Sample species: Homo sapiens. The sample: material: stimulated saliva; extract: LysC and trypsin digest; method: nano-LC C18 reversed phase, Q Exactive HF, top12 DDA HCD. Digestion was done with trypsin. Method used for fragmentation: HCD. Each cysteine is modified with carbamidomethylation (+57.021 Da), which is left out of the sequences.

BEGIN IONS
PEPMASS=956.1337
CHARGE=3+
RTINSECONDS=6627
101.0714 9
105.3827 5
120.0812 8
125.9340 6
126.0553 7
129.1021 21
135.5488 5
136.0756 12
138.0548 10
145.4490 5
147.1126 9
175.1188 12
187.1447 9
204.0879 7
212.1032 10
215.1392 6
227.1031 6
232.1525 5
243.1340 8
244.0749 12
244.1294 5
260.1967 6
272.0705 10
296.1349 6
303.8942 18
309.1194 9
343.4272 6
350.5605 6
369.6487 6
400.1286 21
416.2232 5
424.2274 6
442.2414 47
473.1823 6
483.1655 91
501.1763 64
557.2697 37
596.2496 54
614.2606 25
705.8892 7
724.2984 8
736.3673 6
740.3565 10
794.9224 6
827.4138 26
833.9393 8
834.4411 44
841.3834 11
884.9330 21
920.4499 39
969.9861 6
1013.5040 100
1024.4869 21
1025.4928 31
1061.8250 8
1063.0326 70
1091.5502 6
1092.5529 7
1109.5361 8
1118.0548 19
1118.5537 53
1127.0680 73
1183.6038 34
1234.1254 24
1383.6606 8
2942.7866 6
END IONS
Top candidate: [Gln->pyro-Glu]-QCQTLQVSVADAEQRGENALKDAHSK - 0.99
Molecular formula: C117H192N38O44S
Calculated monoisotopic mass: 2865.3675 Da
Precursor error: +4.1 ppm
Intensity explained: 73%
Protein match: Keratin, type II cytoskeletal 4 (KRT4, P19013)
Organism: Homo sapiens
Observed mass: 2865.379 Da
Peak annotations: {"101.0714": "imm. Q", "129.1021": "y1-H2O", "147.1126": "y1", "187.1447": "int TL-CO", "215.1392": "int TL", "244.0749": "a2", "244.1294": "int KD", "272.0705": "b2", "296.1349": "int AHS", "400.1286": "b3", "424.2274": "y4-H2O", "442.2414": "y4", "473.1823": "a4", "483.1655": "b4-H2O", "501.1763": "b4", "557.2697": "y5", "596.2496": "b5-H2O", "614.2606": "b5", "827.4138": "y15++", "841.3834": "b7", "884.9330": "y16++", "920.4499": "y17++", "969.9861": "y18++", "1013.5040": "y19++", "1063.0326": "y20++", "1118.0548": "y21-H2O++", "1118.5537": "y21-NH3++", "1127.0680": "y21++", "1183.6038": "y22++", "1234.1254": "y23++"}